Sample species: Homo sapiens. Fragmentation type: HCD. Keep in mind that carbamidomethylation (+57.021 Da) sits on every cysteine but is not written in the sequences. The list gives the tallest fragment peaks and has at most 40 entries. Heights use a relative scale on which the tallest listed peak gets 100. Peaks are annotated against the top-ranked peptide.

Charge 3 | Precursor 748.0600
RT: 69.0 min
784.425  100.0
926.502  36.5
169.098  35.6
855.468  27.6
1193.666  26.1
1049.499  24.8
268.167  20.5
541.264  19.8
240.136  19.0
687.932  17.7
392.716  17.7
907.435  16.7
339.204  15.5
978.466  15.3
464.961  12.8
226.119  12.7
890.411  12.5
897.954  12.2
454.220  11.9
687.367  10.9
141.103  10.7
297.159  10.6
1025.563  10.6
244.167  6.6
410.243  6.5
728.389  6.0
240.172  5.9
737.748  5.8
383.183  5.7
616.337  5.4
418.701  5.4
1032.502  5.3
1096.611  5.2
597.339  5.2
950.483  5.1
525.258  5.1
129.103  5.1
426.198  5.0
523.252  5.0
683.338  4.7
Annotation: 244.167 y2 +PK, 616.337 y6, 687.367 y7 +A, 784.425 y8 +P, 392.716 y8 2+, 855.468 y9 +A, 926.502 y10 +A, 1025.563 y11 +V, 1096.611 y12 +A, 1193.666 y13 +P, 597.339 y13 2+, 240.136 b3 +AAP, 907.435 b10, 978.466 b11 +A, 1049.499 b12 +A, 129.103 y1-H2O, 890.411 b10-NH3, 1032.502 b12-NH3, 950.483 a11, 141.103 internal AP-CO, 169.098 internal AP, 226.119 internal PQ, 268.167 internal PAV, 297.159 internal APQ, 339.204 internal APAV, 410.243 internal PAVAA, 426.198 internal PQAE, 541.264 internal PAATEA
What it could be:
1. AAPQAENGPAAAPAVAAPAATEAPK	0.98
Mods: none | Taxon: Homo sapiens | Measured neutral mass: 2241.158 Da | Residues whose order the peaks leave open: A1-P3, Q4-A10, A20-A23, P24-K25